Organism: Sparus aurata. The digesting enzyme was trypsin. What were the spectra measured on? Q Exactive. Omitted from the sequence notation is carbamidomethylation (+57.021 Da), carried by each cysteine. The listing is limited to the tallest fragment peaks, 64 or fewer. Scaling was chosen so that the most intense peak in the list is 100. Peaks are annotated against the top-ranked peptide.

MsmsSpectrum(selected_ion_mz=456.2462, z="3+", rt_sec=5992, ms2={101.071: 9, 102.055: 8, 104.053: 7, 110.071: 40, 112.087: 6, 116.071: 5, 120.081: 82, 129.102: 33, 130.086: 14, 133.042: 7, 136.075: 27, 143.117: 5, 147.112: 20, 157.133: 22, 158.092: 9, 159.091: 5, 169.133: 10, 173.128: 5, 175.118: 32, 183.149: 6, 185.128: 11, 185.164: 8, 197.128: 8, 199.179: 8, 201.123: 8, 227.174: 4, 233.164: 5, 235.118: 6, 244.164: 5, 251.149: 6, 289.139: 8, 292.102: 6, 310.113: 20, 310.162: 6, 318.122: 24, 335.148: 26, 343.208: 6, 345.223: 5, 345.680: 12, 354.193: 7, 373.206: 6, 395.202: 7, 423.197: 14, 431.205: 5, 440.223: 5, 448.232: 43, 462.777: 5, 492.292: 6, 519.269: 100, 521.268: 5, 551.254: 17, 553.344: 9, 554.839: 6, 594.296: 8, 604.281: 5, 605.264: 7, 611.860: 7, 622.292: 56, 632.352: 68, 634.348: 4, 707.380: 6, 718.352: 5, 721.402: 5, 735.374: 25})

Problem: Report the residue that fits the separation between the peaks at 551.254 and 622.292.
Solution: The two peaks differ by 71.038; this matches alanine (A), residue mass 71.037.

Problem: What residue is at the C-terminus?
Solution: Arginine, R.

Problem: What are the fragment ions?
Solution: 175.118 (y1 +R) | 335.148 (y2 +C) | 448.232 (y3 +I) | 519.269 (y4 +A) | 632.352 (y5 +L) | 310.113 (b3 +GDH) | 423.197 (b4 +L) | 551.254 (b5 +Q) | 622.292 (b6 +A) | 735.374 (b7 +L) | 158.092 (y1-NH3) | 318.122 (y2-NH3) | 431.205 (y3-NH3) | 292.102 (b3-H2O) | 604.281 (b6-H2O) | 605.264 (b6-NH3) | 718.352 (b7-NH3) | 395.202 (a4) | 594.296 (a6) | 707.380 (a7) | 157.133 (internal AL-CO) | 185.128 (internal AL) | 199.179 (internal LL-CO) | 227.174 (internal LL) | 251.149 (internal HL) | 101.071 (Imm-Q) | 110.071 (Imm-H) | 112.087 (Imm-R-NH3) | 133.042 (Imm-C(cam))

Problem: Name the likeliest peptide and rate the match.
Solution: GDHLQALLAICR (0.99)